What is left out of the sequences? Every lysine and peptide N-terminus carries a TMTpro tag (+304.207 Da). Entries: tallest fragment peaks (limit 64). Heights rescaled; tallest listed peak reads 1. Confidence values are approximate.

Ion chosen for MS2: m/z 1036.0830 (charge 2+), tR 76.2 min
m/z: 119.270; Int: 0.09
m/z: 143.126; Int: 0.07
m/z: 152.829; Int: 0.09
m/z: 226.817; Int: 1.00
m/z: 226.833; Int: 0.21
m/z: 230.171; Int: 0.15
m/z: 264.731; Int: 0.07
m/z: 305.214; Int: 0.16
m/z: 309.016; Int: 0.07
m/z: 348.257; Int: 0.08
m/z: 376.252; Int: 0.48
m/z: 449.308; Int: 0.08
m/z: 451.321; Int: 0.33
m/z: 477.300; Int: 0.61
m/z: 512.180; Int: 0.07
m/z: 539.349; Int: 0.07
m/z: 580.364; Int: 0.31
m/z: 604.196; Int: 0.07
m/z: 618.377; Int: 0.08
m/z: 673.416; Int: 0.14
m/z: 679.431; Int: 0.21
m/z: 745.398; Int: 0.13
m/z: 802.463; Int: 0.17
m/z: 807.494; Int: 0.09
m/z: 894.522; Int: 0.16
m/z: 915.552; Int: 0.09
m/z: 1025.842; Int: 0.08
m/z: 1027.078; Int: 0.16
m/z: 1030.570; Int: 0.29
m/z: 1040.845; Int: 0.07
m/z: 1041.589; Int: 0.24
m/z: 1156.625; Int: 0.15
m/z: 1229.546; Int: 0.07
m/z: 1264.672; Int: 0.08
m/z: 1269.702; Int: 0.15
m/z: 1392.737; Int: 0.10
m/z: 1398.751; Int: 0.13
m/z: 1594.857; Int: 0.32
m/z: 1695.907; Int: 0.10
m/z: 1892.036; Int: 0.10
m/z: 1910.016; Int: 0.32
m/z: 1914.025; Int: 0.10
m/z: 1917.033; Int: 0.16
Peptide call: ATPVELDFSQVEK
Probability correct: 99%
Lower-ranked matches: none found
Modifications: only the fixed ones
Formula: C81[13C]14H153N17[15N]4O29
Calculated monoisotopic mass: 2070.1494 Da
Precursor mass error: +1.0 ppm
Backbone bonds with an ion: 11 of 12
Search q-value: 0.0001
Marked peaks:
b2 477.300
b1 376.252
y1 451.321
y11 1594.857
y2 580.364
b7 1030.570
y6 1041.589
y3 679.431
b5 802.463
tag ion 305.214
y5 894.522
precursor-H2O²⁺ 1027.078
y8 1269.702
y7 1156.625
b4 673.416
y9 1398.751
b10 1392.737
y12 1695.907
b6 915.552
y4 807.494
a2 449.308
a1 348.257
b9 1264.672

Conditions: enzyme=trypsin. Instrument for these spectra: Orbitrap Fusion Lumos.